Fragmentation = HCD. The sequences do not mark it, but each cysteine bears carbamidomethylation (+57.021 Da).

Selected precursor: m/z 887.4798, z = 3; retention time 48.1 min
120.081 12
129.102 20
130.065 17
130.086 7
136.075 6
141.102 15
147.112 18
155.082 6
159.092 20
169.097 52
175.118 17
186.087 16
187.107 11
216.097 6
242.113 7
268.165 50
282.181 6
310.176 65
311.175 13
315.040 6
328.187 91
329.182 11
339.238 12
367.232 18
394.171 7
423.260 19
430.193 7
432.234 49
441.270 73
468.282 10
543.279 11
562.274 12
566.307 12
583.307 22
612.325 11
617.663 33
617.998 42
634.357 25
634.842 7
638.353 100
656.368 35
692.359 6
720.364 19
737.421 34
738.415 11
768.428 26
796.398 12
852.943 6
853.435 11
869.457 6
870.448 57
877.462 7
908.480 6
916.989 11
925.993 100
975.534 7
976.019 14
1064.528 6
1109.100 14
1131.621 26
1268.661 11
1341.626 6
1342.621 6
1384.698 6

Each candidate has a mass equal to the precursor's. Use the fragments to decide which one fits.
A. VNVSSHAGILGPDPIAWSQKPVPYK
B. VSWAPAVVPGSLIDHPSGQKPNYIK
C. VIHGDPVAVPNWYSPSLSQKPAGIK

B

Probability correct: 99%
Assigned peaks: 147.11 is y1, 423.26 is y3, 634.36 is y5, 1131.62 is y10, 566.31 is y10 2+, 1268.66 is y11, 634.84 is y11 2+, 692.36 is y12 2+, 877.46 is y16 2+, 925.99 is y17 2+, 975.53 is y18 2+, 1109.10 is y21 2+, 187.11 is b2, 612.33 is b6, 129.10 is y1-H2O, 130.09 is y1-NH3, 916.99 is y17-H2O 2+, 169.10 is b2-H2O, 242.11 is int PGS, 268.17 is int PAV, 367.23 is int PAVV, 468.28 is int PGSLI, 583.31 is int PGSLID, 136.08 is Imm-Y, 159.09 is Imm-W